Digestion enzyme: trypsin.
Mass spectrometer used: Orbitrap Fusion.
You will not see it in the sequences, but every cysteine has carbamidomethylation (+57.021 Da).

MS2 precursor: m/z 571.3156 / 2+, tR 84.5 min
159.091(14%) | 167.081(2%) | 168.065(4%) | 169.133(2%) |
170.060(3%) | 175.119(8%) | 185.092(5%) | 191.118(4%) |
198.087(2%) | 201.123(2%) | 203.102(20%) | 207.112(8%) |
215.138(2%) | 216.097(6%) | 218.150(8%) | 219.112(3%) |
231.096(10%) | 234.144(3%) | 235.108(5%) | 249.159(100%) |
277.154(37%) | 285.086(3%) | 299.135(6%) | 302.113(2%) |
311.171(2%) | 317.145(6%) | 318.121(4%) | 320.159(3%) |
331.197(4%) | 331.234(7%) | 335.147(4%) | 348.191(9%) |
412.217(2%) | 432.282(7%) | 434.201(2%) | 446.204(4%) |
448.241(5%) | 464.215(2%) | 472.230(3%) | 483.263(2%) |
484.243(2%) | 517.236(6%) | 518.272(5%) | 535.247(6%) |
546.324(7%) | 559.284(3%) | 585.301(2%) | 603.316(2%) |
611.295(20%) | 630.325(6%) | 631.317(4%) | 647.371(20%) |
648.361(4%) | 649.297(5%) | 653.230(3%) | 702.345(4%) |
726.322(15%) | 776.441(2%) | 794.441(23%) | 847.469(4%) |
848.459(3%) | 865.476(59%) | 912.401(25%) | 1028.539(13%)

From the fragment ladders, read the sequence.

For the precursor at m/z 571.3156 in charge state 2+, the neutral mass is 1140.617 Da.

y series, reading in from the C-terminus, initial value water plus a proton (19.018):
y2 218.150: +199.132 = a mass that would fit A + K
y3 331.234: +113.084 = L/I
y4 432.282: +101.048 = T
y5 546.324: +114.042 = N
y6 647.371: +101.047 = T
y7 794.441: +147.070 = F
y8 865.476: +71.035 = A
y9 1028.539: +163.063 = Y
From the final y ion to the whole peptide (MH+): 113.08 = L/I

b fragments, read from the N-terminus, starting with one proton (1.007):
b2 277.154: +276.147 = a mass that would fit L/I + Y
b3 348.191: +71.037 = A

Reading, N- to C-terminus: LYAFTNTL[199.132] (unresolved stretches are given as masses). I and L are not distinguished.

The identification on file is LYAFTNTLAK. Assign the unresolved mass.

Gap 199.132 -> AK (199.132)
The whole peptide comes to 1140.618 Da, against 1140.617 measured.

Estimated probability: 99%
Interpreted peaks:
mz,ion
249.159,a(2)
865.476,y(8)
277.154,b(2)
794.441,y(7)
647.371,y(6)
1028.539,y(9)
348.191,b(3)
218.150,y(2)
207.112,int YA-CO
546.324,y(5)
331.234,y(3)
432.282,y(4)
216.097,int TN
317.145,int TNT
299.135,int TNT-H2O
235.108,int YA
191.118,int AF-CO
847.469,y(8)-H2O
219.112,int AF
320.159,int AFT
215.138,int TL
434.201,int AFTN
201.123,y(2)-NH3
464.215,int FTNT
198.087,int TN-H2O